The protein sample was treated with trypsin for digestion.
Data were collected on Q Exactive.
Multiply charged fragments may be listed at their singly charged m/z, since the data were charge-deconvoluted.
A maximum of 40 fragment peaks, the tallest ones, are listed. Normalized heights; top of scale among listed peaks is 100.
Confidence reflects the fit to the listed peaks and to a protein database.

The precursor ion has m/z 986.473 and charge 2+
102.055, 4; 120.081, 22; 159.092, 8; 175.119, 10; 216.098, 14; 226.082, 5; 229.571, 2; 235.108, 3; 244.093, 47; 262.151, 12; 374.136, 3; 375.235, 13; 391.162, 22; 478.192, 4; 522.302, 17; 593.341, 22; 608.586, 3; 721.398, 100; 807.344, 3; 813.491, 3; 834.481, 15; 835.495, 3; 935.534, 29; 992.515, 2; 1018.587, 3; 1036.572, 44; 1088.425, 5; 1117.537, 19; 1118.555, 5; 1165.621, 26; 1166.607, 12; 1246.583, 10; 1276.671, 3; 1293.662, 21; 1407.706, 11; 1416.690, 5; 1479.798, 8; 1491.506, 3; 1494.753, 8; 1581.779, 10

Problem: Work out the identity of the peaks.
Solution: 102.055: immonium E; 120.081: immonium F; 175.119: y(1); 216.098: a(2); 226.082: b(2)-H2O; 235.108: int. FS; 244.093: b(2); 262.151: y(2); 374.136: b(3)-NH3; 375.235: y(3); 391.162: b(3); 478.192: b(4); 522.302: y(4); 593.341: y(5); 721.398: y(7); 834.481: y(8); 935.534: y(9); 1036.572: y(10); 1165.621: y(11); 1293.662: y(12); 1407.706: y(13); 1494.753: y(14); 1581.779: y(15)

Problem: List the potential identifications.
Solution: NEFSSNQETTIGAAFLSR
Probability: 0.99
Runners-up: none

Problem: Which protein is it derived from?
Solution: Ras-related protein rab-5 (Tb10.389.0550, Q388V0), residues 38 to 55.

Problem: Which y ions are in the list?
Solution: y1, y2, y3, y4, y5, y7, y8, y9, y10, y11, y12, y13, y14 and y15.